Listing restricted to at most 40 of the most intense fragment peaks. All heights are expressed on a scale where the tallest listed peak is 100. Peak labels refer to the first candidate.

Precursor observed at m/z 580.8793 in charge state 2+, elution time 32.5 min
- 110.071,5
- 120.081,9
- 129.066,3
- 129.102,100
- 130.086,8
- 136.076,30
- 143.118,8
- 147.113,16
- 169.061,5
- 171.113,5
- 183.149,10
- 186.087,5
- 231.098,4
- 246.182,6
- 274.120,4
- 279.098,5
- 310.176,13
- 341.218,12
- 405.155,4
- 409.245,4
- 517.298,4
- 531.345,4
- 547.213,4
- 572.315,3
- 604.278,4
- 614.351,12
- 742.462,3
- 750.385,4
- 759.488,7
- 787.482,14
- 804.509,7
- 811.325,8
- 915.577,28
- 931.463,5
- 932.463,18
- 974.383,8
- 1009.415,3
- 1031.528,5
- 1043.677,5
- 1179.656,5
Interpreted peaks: y2 +KV 246.182, b6 787.482, b7 +K 915.577, b8 +K 1043.677, a6 759.488, imm. F 120.081
Matches:
* KIREFLKKV - 90%
Mods: none; Molecular formula: C55H97N15O12; Matched intensity: 17%; Protein: Lysine-specific demethylase 3A (KDM3A, Q9Y4C1); Order taken from the database: K1-L6

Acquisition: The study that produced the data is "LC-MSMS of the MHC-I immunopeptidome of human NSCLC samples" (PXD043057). In terms of species, the sample is from Homo sapiens. Experimental condition: material: lung tumor tissue; clinical group: non-small cell lung carcinoma; extract: MHC class I immunoprecipitation (W6/32), eluted peptides. No protease was added before measurement. Source instrument: orbitrap.